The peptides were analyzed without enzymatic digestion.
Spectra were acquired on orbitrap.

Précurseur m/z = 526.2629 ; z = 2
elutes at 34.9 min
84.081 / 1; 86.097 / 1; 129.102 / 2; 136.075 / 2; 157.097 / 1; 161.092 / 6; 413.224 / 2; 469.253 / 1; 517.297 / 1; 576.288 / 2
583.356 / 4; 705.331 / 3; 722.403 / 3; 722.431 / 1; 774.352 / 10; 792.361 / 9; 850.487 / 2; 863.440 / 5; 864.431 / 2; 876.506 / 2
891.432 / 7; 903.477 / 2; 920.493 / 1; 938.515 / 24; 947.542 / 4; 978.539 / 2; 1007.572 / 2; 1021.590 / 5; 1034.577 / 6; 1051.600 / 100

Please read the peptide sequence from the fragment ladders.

Precursor neutral mass is 1050.511 Da (m/z 526.2629, charge state 2+).

Reading from the N-terminal end, the b series starts at a proton (1.007):
b? 413.224: +412.217 = an open gap
b? 576.288: +163.064 = Y
b? 705.331: +129.043 = E
b? 792.361: +87.030 = S
b? 891.432: +99.071 = V
MH+ - H2O - last b ion: 142.08 = a gap consistent with A + A

Result: [412.217 Da]YESV[142.08 Da], incomplete where a mass is shown.

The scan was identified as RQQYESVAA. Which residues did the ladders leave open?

412.217: RQQ, 412.218 by calculation
142.08: AA, 142.074 by calculation
The whole peptide comes to 1050.509 Da, against 1050.511 measured.

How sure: high, 99%
Peak annotations: 161.092 y2+, 413.224 b3+, 576.288 b4+, 705.331 b5+, 792.361 b6+, 891.432 b7+, 774.352 b6-H2O+, 863.440 a7+, 136.075 imm Y